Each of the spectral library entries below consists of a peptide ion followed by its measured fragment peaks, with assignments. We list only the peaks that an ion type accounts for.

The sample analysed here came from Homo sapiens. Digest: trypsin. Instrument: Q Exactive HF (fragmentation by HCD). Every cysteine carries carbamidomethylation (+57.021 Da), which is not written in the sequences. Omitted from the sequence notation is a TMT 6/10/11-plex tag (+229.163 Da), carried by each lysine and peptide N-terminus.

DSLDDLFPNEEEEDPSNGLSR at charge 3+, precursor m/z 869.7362
120.081	37	Imm-F
167.081	6	int. PS-H2O
175.119	9	y1
184.108	4	int. PN-CO
185.092	5	int. PS
201.123	4	int. SL
212.103	18	int. PN
213.087	4	int. DP
226.082	3	int. NE-H2O
230.170	14	tag ion
231.097	4	int. EE-CO
241.082	7	int. EE-H2O
244.093	5	int. NE
245.076	3	int. ED
259.092	3	int. EE
262.151	6	y2
341.145	13	int. PNE
345.197	6	b1
404.234	3	a2
432.229	7	b2
432.256	5	y4
469.240	3	int. PSNGL
470.188	5	int. PNEE
517.318	3	a3
529.273	3	y5-NH3
545.314	6	b3
633.330	4	y6
660.339	15	b4
712.373	6	y7-H2O
713.357	5	y7-NH3
730.384	79	y7
775.367	100	b5
845.409	3	y8
860.456	5	a6
888.451	31	b6
974.453	4	y9
1007.524	7	a7
1035.520	13	b7
1103.496	4	y10
Match probability: 0.99

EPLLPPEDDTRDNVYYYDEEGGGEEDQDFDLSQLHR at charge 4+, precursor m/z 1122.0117
110.072	16	Imm-H
120.081	18	Imm-F
136.076	58	Imm-Y
158.092	6	y1-NH3
175.119	51	y1
183.149	10	int. PL-CO
187.071	14	int. EG
211.144	11	int. PL
227.066	11	int. ED-H2O
230.170	43	tag ion
235.107	6	int. DF-CO
241.082	8	int. EE-H2O
244.093	17	int. DQ
245.077	12	int. ED
259.092	8	int. EE
263.102	7	int. DF
279.097	6	int. YD
295.151	7	y2-NH3
312.178	34	y2
331.218	33	a1
359.213	91	b1
425.262	18	y3
442.160	5	int. YYD
456.265	17	b2
541.355	24	a3
553.321	15	y4
554.210	9	int. PPEDD
569.350	88	b3
640.353	52	y5
654.439	33	a4
682.434	100	b4
753.437	48	y6
861.430	10	b13++
861.932	14	b13++ isotope
868.464	29	y7
910.965	14	b14++
992.498	17	b15++
992.999	26	b15++ isotope
1015.532	28	y8
1074.029	10	b16++
1130.556	20	y9
1235.634	8	b9
1241.591	6	y10-NH3
1258.618	6	y10
1259.618	7	y10 isotope
1373.645	10	y11
Match probability: 0.99